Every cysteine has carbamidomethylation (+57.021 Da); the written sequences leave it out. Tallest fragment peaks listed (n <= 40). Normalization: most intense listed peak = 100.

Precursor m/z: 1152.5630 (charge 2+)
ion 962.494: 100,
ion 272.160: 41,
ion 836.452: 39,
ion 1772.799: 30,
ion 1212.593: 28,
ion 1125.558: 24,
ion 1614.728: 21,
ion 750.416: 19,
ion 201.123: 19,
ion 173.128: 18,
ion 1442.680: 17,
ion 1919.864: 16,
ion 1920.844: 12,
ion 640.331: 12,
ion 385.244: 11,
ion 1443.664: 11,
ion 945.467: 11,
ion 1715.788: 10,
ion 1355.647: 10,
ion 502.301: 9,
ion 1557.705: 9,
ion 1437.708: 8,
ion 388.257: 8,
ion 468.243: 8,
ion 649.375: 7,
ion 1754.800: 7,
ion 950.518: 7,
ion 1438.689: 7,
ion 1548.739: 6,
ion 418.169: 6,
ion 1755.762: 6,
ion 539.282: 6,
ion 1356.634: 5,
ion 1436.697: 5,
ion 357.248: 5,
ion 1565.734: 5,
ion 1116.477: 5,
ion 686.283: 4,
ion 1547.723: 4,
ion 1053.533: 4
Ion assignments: 962.494 (y9), 272.160 (b3), 1772.799 (y17), 1212.593 (y11), 1125.558 (y10), 1614.728 (y15), 750.416 (y7), 201.123 (b2), 173.128 (a2), 1442.680 (y13), 1919.864 (y18), 385.244 (b4), 945.467 (y9-NH3), 1715.788 (y16), 1355.647 (y12), 502.301 (y5), 1557.705 (y14), 388.257 (y4), 1754.800 (y17-H2O), 1755.762 (y17-NH3), 357.248 (a4)
Suggested sequence: TVALFGTGDSE(+14.02)SYPDTFNGALK (confidence 90%)
Formula: C103H154N24O36 | Precursor mass error: +6.8 ppm | Matched intensity: 72% | Cleavages seen: 15 of 21 | Source protein: Flavodoxin (PBR_2474, D8DZB4) | Organism: Segatella baroniae | Observed mass: 2303.111 Da | Order not shown by the fragments: T1-V2, P14-D15, T16-F17, G19-K22

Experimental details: The sample derives from Segatella baroniae B14. Sample conditions: strain: B14; material: cells; medium: M2-B. Protease for the digest: trypsin. The spectra come from Q Exactive HF, and fragmentation was by HCD.